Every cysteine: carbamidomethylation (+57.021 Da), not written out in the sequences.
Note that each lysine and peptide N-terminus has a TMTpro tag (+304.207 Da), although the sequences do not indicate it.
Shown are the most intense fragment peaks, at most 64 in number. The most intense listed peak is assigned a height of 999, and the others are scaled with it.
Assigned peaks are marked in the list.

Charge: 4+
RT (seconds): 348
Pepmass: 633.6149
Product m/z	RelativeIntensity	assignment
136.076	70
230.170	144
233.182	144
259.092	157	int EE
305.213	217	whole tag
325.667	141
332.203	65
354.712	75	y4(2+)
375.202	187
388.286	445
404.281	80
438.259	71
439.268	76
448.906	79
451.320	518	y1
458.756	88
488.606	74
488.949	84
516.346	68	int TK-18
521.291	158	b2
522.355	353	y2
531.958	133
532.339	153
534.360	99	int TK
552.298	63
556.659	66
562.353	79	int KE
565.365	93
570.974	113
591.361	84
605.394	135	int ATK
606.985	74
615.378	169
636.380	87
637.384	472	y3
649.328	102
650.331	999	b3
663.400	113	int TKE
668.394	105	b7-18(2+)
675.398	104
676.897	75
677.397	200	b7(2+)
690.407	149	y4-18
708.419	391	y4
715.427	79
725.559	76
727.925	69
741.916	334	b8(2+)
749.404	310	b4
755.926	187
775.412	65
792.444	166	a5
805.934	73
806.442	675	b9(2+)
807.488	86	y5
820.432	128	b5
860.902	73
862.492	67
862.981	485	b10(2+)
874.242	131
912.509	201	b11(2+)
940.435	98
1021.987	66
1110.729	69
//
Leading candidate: SEEVATKEELVADAK
P(correct): 0.99
Chemical formula: C92[13C]21H190N20[15N]6O37
Monoisotopic mass: 2530.4312 Da
Intensity explained: 62%
Backbone bonds with an ion: 12 of 14
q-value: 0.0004
Species: Homo sapiens
Observed mass: 2530.430 Da
Residues the ladder does not order: S1-E2, T6-K7

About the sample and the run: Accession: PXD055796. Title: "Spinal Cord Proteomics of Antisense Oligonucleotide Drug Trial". The sample material stems from Homo sapiens. The sample: run type: fraction series; material: spinal cord tissue; extract: high-pH reversed-phase peptide fraction; fraction: 57. The proteins had been digested by trypsin. MS2 spectra: HCD, acquired on Orbitrap Astral.